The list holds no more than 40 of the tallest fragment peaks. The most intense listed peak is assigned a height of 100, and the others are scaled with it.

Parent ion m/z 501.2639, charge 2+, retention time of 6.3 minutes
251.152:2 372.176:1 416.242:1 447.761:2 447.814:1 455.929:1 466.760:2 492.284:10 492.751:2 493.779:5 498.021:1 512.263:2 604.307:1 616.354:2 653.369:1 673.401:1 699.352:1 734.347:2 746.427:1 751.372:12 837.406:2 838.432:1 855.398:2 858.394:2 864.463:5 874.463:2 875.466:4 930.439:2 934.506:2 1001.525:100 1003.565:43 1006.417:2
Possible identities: {"HLFGGQSQK": "90%"}
Mods: none
Calculated mass: 1000.5090 Da
Precursor error: +4.2 ppm
Explained intensity: 59%
Source protein: KICSTOR subunit 2 (KICS2, Q96MD2)
Species: Homo sapiens
Observed mass: 1000.513 Da
Explained peaks:
604.307	y6
751.372	y7 +F
864.463	y8 +L
251.152	b2 +HL
512.263	b5 +FGG
855.398	b8 +QSQ
734.347	y7-NH3
837.406	b8-H2O
492.751	prec-NH3^2
1001.525	prec

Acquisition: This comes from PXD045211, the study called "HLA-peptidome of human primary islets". Biological source: Homo sapiens. Conditions of this sample: material: pancreatic islets; clinical group: non-diabetic donor; treatment: none (untreated); extract: HLA class I-bound peptides (W6/32 immunoprecipitation). No protease step here; the peptides were measured undigested. Acquisition was done on timsTOF SCP.